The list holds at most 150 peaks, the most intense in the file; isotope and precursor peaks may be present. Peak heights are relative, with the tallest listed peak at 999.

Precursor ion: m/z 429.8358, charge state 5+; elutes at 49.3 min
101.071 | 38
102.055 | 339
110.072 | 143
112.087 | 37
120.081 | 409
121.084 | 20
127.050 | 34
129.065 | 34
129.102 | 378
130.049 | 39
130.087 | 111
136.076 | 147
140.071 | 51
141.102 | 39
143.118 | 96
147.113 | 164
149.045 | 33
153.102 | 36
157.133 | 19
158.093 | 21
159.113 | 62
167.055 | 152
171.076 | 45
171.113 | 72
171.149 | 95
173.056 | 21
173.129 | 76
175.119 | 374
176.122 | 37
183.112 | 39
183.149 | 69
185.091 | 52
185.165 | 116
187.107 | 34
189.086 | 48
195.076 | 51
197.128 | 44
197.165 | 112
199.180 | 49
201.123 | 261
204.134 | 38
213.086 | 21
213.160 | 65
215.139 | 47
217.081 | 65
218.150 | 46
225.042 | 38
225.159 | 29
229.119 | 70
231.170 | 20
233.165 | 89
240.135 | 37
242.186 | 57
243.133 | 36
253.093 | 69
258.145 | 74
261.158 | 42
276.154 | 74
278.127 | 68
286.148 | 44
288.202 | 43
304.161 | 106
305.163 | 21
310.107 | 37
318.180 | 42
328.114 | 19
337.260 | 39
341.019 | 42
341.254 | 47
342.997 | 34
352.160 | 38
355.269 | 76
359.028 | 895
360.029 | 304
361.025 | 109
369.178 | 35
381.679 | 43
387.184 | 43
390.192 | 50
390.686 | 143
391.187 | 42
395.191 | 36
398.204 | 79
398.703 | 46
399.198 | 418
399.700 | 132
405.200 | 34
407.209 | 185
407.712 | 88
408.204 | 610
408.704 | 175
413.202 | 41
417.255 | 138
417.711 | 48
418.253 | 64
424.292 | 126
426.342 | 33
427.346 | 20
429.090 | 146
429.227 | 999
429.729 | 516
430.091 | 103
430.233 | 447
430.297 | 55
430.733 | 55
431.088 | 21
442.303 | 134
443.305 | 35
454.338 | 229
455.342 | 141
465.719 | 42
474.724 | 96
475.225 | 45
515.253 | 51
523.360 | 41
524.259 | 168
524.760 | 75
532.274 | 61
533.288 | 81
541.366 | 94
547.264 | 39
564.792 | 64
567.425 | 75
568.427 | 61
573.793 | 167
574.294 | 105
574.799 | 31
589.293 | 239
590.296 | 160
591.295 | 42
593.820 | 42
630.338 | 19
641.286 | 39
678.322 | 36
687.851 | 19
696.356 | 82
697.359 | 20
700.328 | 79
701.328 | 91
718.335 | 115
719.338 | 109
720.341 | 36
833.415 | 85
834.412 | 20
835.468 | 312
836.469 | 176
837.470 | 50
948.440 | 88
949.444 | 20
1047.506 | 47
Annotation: 147.113 -> y_1 | 276.154 -> y_2 | 405.200 -> y_3 | 533.288 -> y_4 | 696.356 -> y_5 | 833.415 -> y_6 | 948.440 -> y_7 | 474.724 -> y_7++ | 1047.506 -> y_8 | 524.259 -> y_8++ | 573.793 -> y_9++ | 630.338 -> y_10++ | 687.851 -> y_11++ | 242.186 -> b_2 | 355.269 -> b_3 | 442.303 -> b_4 | 541.366 -> b_5 | 129.102 -> y_1-H2O | 130.087 -> y_1-NH3 | 258.145 -> y_2-H2O | 387.184 -> y_3-H2O | 408.204 -> y_6-H2O++ | 465.719 -> y_7-H2O++ | 515.253 -> y_8-H2O++ | 564.792 -> y_9-H2O++ | 225.159 -> b_2-NH3 | 337.260 -> b_3-H2O | 424.292 -> b_4-H2O | 523.360 -> b_5-H2O | 352.160 -> int(VDH) | 102.055 -> immonium E | 110.072 -> immonium H | 136.076 -> immonium Y | 408.704 -> y_6-H2O++ isotope | 443.305 -> b_4 isotope | 475.225 -> y_7++ isotope | 524.760 -> y_8++ isotope | 574.294 -> y_9++ isotope | 574.799 -> y_9++ 2nd isotope | 697.359 -> y_5 isotope | 834.412 -> y_6 isotope | 949.444 -> y_7 isotope
Suggested sequence: KLISVETDIVVDHYKEEK
Estimated probability: 0.99
Modifications: none | Molecular formula: C96H157N23O32 | Mass error: +2.8 ppm | Matched intensity: 27% | Bond coverage: 15 of 17 | Protein match: Heat shock protein 75 kDa, mitochondrial (TRAP1, Q12931) | Position in protein: 546-563 | Protein's organism: Homo sapiens | Residues whose order the peaks leave open: K1-L2, E6-T7

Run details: The specimen is from Homo sapiens. Conditions of this sample: material: liver tissue; method: LC-MS/MS, Q Exactive HF. The proteins had been digested by trypsin. Ion dissociation was performed by HCD.